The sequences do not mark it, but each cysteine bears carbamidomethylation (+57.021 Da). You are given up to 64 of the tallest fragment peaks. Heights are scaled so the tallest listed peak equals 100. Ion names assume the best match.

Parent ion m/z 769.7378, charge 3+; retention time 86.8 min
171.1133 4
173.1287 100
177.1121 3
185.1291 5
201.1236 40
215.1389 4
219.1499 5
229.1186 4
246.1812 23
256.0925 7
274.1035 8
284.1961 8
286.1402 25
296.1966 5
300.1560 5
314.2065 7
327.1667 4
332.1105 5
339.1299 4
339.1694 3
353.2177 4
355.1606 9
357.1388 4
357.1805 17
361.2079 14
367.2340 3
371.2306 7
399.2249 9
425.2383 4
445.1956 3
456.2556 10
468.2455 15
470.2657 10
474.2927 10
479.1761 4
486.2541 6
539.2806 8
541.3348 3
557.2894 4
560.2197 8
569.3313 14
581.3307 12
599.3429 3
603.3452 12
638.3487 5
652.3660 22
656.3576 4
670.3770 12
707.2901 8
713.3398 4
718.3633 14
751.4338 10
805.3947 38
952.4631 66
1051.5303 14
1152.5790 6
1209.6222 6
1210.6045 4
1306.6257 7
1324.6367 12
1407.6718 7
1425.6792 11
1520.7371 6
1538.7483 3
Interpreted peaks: {"246.18": "y2", "361.21": "y3", "474.29": "y4", "718.36": "y6", "805.39": "y7", "952.46": "y8", "1051.53": "y9", "1152.58": "y10", "1324.64": "y12", "1425.68": "y13", "713.34": "y13 2+", "1538.75": "y14", "201.12": "b2", "314.21": "b3", "371.23": "b4", "486.25": "b5", "599.34": "b6", "670.38": "b7", "1306.63": "y12-H2O", "1407.67": "y13-H2O", "1520.74": "y14-H2O", "296.20": "b3-H2O", "353.22": "b4-H2O", "468.25": "b5-H2O", "581.33": "b6-H2O", "652.37": "b7-H2O", "751.43": "b8-H2O", "173.13": "a2", "171.11": "int. LG", "185.13": "int. LA", "215.14": "int. LT", "229.12": "int. DL", "256.09": "int. TN(+0.98)G-H2O", "274.10": "int. TN(+0.98)G", "284.20": "int. ILG", "286.14": "int. LGD", "300.16": "int. DLA", "332.11": "int. SDE", "399.22": "int. ILGD", "445.20": "int. SDEL", "479.18": "int. FSDE"}
Call: SILGDLAVLTN(+0.98)GTVFSDELDVK [strong, 95%]
Molecular formula: C102H167N23O37
Monoisotopic mass: 2306.1893 Da
Matched intensity: 79%
Bond coverage: 17 of 21
Order taken from the database: S1-I2, N11-G12, D17-E18, V21-K22

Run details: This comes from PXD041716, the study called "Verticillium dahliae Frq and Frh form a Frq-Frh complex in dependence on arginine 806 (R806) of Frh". Sampled organism(s): Verticillium dahliae JR2. Experimental condition: strain: JR2; material: mycelium; medium: simulated xylem medium (liquid); time: 2 days. Digestion was done with trypsin. The measurements used Q Exactive HF as the mass spectrometer and HCD for fragmentation.